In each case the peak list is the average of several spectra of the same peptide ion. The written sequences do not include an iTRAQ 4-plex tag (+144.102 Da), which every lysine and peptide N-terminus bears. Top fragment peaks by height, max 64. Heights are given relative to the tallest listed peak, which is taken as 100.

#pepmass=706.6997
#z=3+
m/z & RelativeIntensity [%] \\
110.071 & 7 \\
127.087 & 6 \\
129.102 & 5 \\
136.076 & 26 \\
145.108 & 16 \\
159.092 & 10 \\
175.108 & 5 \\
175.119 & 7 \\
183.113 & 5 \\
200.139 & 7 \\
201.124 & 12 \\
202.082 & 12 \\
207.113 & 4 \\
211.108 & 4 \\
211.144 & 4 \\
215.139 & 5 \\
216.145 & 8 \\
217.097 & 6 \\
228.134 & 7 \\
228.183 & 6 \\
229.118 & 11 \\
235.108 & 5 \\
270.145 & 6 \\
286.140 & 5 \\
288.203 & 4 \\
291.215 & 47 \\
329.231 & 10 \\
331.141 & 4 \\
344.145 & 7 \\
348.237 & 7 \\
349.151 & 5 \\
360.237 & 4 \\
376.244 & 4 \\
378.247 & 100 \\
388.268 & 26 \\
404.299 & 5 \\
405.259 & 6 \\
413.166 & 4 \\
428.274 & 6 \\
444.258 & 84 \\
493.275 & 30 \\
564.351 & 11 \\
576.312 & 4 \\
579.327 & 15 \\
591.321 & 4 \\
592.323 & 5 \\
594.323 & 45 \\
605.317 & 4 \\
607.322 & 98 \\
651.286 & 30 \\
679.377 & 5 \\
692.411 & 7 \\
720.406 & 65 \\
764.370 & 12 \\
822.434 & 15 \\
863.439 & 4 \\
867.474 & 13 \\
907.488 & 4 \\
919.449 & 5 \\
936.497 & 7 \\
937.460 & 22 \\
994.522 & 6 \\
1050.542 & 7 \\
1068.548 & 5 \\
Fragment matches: y1 +K at 291.215; y2 +S at 378.247; y3 +D at 493.275; y4 +T at 594.323; y6 +DL at 822.434; y7 +D at 937.460; y8 +L at 1050.542; b1 +A at 216.145; b2 +I at 329.231; b3 +D at 444.258; b4 +Y at 607.322; b5 +I at 720.406; b6 +F at 867.474; b8 +SN at 1068.548; y2-H2O at 360.237; y4-H2O at 576.312; y7-H2O at 919.449; b7-H2O at 936.497; a4 at 579.327; a5 at 692.411; int. NL-CO at 200.139; int. ID-CO at 201.124; int. SN at 202.082; int. FS-CO at 207.113; int. LT at 215.139; int. FS-H2O at 217.097; int. NL at 228.134; int. ID at 229.118; int. FS at 235.108; int. FSN-H2O at 331.141; int. LDD at 344.145; int. FSN at 349.151; imm(Y) at 136.076; intact tag at 145.108
Possible identities: {"AIDYIFSNLDDLTDSK": "confident"}
PTMs: only the fixed ones
Elemental formula: C89[13C]6H148N20[15N]2O32
Theoretical neutral mass: 2117.0772 Da
Intensity explained: 77%
Order not shown by the fragments: S7-N8, D11-L12

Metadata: Source species: Plasmodium falciparum. MS/MS fragmentation: HCD.